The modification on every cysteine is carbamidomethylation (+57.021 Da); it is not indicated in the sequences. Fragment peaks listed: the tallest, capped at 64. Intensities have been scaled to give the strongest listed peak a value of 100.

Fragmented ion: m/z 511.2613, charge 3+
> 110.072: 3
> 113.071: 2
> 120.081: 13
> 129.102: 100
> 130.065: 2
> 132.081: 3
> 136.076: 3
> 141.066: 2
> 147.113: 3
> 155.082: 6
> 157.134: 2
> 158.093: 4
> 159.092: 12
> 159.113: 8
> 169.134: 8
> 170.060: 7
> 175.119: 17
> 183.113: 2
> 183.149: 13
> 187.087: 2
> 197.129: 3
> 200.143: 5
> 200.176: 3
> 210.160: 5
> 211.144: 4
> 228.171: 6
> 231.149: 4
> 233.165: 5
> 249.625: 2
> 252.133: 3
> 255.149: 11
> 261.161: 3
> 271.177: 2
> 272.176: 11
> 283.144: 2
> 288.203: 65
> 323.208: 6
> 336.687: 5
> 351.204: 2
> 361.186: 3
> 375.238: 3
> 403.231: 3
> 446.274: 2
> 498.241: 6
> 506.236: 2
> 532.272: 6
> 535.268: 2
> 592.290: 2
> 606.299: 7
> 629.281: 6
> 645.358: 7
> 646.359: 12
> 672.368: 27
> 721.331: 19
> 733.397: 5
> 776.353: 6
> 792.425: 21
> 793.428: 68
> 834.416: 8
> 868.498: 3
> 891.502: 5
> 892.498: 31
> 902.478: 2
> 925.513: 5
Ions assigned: 175.12 [y1 +R] | 361.19 [y3 +GE] | 498.24 [y4 +H] | 249.63 [y4++] | 629.28 [y5 +M] | 776.35 [y6 +F] | 200.14 [b2 +KA] | 158.09 [y1-NH3] | 183.11 [b2-NH3] | 606.30 [b11-NH3++] | 110.07 [immonium H] | 120.08 [immonium F]
Interpretation: KAITDNLFMHGER
Confidence in the match: 0.90
Mods: none; Chemical formula: C66H106N20O20S; Error: +0.5 ppm; Bond coverage: 6 of 12; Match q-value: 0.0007; Precursor neutral mass: 1530.762 Da; Order not fixed by the main ion series: K1-A2, I3-L7, G11-E12

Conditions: The protease used was trypsin. Fragmentation type: HCD.